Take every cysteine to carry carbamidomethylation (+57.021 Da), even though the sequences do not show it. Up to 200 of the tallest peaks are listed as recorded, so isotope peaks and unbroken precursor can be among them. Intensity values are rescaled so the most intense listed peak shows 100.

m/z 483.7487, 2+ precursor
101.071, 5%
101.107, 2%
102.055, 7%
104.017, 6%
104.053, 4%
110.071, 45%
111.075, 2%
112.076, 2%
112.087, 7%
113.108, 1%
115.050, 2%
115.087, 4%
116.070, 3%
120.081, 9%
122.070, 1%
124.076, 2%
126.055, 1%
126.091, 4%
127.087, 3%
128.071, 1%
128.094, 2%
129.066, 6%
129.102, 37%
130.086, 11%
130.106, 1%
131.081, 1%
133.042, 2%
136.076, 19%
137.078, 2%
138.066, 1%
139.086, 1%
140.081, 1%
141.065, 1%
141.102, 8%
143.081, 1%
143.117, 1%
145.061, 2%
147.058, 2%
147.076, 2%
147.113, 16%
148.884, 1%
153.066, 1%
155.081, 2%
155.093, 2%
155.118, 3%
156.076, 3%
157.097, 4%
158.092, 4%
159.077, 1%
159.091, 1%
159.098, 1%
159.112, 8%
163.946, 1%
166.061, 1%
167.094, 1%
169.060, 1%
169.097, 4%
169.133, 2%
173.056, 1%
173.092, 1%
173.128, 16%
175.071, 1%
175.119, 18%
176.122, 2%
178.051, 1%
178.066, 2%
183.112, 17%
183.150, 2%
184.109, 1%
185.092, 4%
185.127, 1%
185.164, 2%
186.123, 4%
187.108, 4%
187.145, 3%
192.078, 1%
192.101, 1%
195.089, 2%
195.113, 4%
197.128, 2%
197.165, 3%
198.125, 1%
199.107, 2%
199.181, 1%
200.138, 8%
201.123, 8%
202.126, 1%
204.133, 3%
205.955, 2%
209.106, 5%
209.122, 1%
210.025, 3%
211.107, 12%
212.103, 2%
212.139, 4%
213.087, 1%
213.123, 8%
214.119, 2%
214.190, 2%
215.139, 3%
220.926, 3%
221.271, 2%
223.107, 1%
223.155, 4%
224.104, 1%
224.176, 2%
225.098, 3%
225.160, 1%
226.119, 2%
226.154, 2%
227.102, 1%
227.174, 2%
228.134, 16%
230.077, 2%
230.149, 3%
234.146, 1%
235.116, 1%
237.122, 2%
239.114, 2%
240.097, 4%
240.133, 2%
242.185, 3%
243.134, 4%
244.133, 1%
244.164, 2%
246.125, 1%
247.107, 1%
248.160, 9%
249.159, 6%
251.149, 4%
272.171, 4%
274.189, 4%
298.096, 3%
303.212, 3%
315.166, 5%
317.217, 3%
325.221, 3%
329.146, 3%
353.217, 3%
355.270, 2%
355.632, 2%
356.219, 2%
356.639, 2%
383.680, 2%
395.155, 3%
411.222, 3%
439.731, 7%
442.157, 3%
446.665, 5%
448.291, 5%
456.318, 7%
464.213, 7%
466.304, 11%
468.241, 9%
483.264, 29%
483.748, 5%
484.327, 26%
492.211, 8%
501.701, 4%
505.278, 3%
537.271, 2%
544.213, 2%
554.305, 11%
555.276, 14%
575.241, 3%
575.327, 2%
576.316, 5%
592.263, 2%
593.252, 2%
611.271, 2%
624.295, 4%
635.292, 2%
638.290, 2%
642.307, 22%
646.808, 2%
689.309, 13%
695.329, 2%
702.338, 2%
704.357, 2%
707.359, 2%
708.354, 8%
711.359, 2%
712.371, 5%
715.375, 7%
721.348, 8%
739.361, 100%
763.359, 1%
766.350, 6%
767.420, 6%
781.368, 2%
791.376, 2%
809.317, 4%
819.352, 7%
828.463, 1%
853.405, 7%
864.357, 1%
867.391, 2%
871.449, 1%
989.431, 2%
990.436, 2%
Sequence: INPSSGYTK
Posterior probability: 99%
Modified residues: none; Formula: C42H67N11O15; Theoretical neutral mass: 965.4818 Da; Cleavages seen: 8 of 8; Termini: one end was not made by the enzyme; Order taken from the database: none
Fragment assignments: {"101.11": "imm K", "129.10": "y_1-H2O", "130.09": "y_1-NH3", "130.11": "y_1-H2O isotope", "136.08": "imm Y", "137.08": "imm Y isotope", "147.11": "y_1", "200.14": "a_2", "211.11": "b_2-NH3", "228.13": "b_2", "230.15": "y_2-H2O", "248.16": "y_2", "329.15": "internal PSSG", "395.16": "internal SSGY", "411.22": "y_3", "468.24": "y_4", "483.75": "parent++", "492.21": "internal PSSGY", "537.27": "y_5-H2O", "555.28": "y_5", "593.25": "internal PSSGYT", "624.30": "y_6-H2O", "642.31": "y_6", "721.35": "y_7-H2O", "739.36": "y_7", "853.41": "y_8"}

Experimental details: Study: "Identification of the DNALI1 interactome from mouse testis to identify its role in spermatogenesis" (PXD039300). Taxon: Mus musculus. enzyme=trypsin. These are deconvoluted peaks, so an ion of higher charge, the precursor included, can appear at its 1+ m/z.